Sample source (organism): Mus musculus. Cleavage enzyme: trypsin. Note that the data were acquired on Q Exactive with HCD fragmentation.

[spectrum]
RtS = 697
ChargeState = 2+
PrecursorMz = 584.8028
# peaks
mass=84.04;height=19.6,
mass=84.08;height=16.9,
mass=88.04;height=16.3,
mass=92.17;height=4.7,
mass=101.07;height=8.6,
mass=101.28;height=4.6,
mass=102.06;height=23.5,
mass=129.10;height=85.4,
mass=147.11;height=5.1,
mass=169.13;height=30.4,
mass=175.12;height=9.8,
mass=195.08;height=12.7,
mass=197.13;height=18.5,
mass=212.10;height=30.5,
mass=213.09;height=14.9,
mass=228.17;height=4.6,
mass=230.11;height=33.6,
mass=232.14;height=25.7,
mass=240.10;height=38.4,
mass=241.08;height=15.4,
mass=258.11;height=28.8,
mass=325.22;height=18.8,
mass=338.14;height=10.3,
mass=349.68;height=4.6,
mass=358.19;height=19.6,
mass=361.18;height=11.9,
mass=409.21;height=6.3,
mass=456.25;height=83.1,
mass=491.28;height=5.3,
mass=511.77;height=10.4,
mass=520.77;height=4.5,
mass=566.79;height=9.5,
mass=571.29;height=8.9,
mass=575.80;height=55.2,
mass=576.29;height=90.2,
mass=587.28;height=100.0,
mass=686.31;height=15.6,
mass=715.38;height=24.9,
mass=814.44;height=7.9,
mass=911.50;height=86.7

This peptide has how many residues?
10 residues.

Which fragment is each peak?
imm E-H2O 84.04 | imm K-NH3 84.08 | a1 101.07 | imm E 102.06 | int. PV-CO 169.13 | y1 175.12 | int. PV 197.13 | int. VK 228.17 | a2 230.11 | y2 232.14 | b2-H2O 240.10 | b2-NH3 241.08 | b2 258.11 | int. PVK 325.22 | b3-NH3 338.14 | y6-NH3 2+ 349.68 | y6 2+ 358.19 | y3 361.18 | y8 2+ 456.25 | y9-H2O 2+ 511.77 | y9 2+ 520.77 | p-H2O 2+ 575.80 | p-NH3 2+ 576.29 | y5 587.28 | y6 715.38 | y7 814.44 | y8 911.50

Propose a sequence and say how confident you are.
QEPVKPEEGR - 99%

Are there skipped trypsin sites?
No, none.

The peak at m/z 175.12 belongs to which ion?
m/z 175.12 is identified as y1, representing the last residue (R), charge 1+.

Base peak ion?
m/z 587.28, ion y5, the last 5 residues (PEEGR), charge 1+.